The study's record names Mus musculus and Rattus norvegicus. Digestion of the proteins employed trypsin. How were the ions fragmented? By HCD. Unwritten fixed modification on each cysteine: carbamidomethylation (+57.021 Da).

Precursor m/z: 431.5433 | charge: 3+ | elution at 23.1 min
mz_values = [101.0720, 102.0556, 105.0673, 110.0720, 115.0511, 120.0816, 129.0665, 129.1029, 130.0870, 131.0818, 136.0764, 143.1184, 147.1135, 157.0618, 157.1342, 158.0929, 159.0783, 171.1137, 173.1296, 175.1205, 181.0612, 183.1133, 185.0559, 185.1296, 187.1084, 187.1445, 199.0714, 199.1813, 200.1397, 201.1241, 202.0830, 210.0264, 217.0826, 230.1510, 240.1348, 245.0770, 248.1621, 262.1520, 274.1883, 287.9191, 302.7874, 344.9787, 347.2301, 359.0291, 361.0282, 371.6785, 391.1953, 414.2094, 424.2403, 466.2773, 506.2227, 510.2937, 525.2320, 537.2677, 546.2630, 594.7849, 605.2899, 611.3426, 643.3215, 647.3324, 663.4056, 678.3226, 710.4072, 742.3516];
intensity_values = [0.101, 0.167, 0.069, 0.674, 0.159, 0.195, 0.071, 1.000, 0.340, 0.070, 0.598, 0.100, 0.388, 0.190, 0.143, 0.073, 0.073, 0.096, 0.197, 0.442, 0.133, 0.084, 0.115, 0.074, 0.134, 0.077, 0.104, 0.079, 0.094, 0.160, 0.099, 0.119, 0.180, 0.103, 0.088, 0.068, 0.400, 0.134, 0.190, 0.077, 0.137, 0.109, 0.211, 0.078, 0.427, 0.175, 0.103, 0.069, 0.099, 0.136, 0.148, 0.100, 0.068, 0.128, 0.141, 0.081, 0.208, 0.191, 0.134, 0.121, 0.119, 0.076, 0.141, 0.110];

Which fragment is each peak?
y1 +K at 147.1135 | y2 +T at 248.1621 | y3 +V at 347.2301 | y4 +Y at 510.2937 | y5 +T at 611.3426 | y6 +V at 710.4072 | y7++ +H at 424.2403 | b2 +SN at 202.0830 | y1-H2O at 129.1029 | y1-NH3 at 130.0870 | y2-H2O at 230.1510 | y9-H2O++ at 537.2677 | y10-NH3++ at 594.7849 | b2-NH3 at 185.0559 | imm(E) at 102.0556 | imm(H) at 110.0720 | imm(Y) at 136.0764

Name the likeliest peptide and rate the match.
SNEDHVTYVTK
Confidence: 0.99
Likely interfering peptide: DEGSYHVDESR/3 at m/z 431.85, with y1 at 175.1205 | b2 at 245.0770 | y2 at 262.1520 | y3 at 391.1953 | y4 at 506.2227 | y5 at 605.2899 | y6 at 742.3516